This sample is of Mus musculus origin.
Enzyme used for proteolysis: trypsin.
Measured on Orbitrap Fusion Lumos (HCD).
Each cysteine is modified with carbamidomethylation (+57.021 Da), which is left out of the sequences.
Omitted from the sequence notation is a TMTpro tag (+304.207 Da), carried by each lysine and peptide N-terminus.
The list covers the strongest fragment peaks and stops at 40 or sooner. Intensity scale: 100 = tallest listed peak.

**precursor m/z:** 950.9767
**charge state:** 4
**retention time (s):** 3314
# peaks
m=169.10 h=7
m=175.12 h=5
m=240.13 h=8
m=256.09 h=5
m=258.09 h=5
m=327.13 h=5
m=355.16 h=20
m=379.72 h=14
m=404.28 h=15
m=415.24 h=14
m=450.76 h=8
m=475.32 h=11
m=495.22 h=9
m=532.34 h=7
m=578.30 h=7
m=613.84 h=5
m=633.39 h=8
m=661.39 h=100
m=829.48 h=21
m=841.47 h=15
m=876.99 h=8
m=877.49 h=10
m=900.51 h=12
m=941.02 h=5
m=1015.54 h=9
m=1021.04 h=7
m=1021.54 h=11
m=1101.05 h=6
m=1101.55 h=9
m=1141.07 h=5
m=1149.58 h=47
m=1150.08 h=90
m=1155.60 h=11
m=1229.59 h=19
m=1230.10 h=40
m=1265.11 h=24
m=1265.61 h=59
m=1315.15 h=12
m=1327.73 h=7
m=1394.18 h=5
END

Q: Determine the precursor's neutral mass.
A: By the relation M = (m/z − 1.00728) × 4, M is 3799.878 Da.

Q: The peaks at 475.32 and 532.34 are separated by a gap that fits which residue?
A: The residue matching the gap of 57.02 is glycine (G), residue mass 57.02.

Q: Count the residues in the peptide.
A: 33 residues in total.

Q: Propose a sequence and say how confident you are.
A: VAGEPAADGTVACPCCQAPTRPQALSTNLQLSR
Assignment confidence: 99%

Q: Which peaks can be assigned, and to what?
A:
661.39	b4
1150.08	y20 2+ 13C
1265.61	y22 2+ 13C
1149.58	y20 2+
1230.10	y21 2+ 13C
1265.11	y22 2+
829.48	b6
355.16	internal AGEP
1229.59	y21 2+
404.28	b1
841.47	y15 2+
900.51	b7
1155.60	b10-H2O
475.32	b2
1021.54	y18 2+ 13C
877.49	y16 2+ 13C
1015.54	b8
1101.55	y19 2+ 13C
240.13	internal PAA
876.99	y16 2+
633.39	a4
532.34	b3
1021.04	y18 2+
169.10	internal PA
1327.73	y12
1101.05	y19 2+
258.09	internal CP
1141.07	y20-NH3 2+
175.12	y1
941.02	y17 2+

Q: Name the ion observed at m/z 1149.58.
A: The annotation at m/z 1149.58 is y20 2+, which stands for the last 20 residues (PCCQAPTRPQALSTNLQLSR), charge 2+.

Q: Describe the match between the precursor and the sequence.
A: Expected m/z 950.9755; deviation +1.3 ppm.

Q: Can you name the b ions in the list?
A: b1, b2, b3, b4, b6, b7 and b8.

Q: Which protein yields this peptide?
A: Tripartite motif-containing protein 72 (Trim72, Q1XH17), residues 41 to 73.